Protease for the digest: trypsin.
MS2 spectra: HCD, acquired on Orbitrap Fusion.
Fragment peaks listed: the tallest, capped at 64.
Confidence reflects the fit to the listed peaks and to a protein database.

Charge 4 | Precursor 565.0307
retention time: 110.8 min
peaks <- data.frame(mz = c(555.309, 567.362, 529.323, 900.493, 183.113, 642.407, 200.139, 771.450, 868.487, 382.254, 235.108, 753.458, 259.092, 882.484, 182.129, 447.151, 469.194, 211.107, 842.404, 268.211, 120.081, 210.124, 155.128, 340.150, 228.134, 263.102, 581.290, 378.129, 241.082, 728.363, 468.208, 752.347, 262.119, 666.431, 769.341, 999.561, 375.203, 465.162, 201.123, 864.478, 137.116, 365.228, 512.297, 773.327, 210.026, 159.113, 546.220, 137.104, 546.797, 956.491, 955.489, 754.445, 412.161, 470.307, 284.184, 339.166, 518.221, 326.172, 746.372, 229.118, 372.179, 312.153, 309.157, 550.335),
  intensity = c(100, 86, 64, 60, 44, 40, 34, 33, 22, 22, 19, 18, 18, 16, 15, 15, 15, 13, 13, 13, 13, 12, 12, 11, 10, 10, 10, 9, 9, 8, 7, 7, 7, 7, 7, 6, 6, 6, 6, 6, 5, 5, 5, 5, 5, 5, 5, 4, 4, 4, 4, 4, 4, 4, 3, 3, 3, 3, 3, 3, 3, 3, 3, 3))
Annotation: no assignments
Ranking: unassigned